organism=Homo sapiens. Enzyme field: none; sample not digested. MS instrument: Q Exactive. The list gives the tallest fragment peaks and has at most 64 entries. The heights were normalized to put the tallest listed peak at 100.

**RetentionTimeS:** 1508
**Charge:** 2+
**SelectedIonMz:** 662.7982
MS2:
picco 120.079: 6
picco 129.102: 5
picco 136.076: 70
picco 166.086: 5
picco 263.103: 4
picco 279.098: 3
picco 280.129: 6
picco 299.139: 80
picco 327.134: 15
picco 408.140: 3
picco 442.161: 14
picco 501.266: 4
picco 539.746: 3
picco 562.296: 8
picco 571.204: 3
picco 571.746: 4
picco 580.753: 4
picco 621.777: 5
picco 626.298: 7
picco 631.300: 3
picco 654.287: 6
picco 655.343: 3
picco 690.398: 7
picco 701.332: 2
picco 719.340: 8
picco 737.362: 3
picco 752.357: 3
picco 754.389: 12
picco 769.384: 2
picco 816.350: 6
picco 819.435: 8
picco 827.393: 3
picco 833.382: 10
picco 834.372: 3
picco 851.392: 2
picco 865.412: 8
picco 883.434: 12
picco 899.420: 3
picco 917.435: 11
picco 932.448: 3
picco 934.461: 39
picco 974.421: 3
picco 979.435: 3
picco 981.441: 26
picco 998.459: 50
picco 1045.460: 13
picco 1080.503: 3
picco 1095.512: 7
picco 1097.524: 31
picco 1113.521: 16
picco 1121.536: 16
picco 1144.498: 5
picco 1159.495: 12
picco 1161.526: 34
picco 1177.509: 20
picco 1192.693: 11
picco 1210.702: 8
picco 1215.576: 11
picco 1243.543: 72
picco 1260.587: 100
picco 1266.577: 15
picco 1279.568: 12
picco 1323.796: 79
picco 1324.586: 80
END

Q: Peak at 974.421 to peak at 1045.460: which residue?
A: Subtraction gives 71.039, which matches the residue mass of alanine (A) (71.037).

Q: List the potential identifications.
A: {"YYDEKKM[Oxidation]ANF": "99%"}

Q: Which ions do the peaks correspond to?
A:
| m/z | ion |
|---|---|
| 1324.59 | p |
| 299.14 | a2 |
| 136.08 | Y immonium |
| 998.46 | y8 |
| 934.46 | y8-CH4SO |
| 1161.53 | y9 |
| 1097.52 | y9-CH4SO |
| 981.44 | y8-NH3 |
| 327.13 | b2 |
| 442.16 | b3 |
| 1045.46 | b8 |
| 883.43 | y7 |
| 754.39 | y6 |
| 819.44 | y7-CH4SO |
| 562.30 | y5-CH4SO |
| 1095.51 | b9-CH4SO |
| 626.30 | y5 |
| 690.40 | y6-CH4SO |
| 120.08 | F immonium |
| 280.13 | y2 |
| 654.29 | p-NH3^2 |
| 166.09 | y1 |
| 1144.50 | y9-NH3 |
| 501.27 | internal DEKK |
| 263.10 | y2-NH3 |
| 571.75 | b9-NH3^2 |
| 974.42 | b7 |
| 737.36 | y6-NH3 |
| 408.14 | internal YDE |
| 571.20 | b4 |
| 827.39 | b6 |

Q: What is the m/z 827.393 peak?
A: Peak m/z 827.393 -> b6: the first 6 residues (YYDEKK), charge 1+.

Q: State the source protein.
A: Hypoxia-inducible factor 1-alpha inhibitor (HIF1AN, Q9NWT6), residues 102 to 111.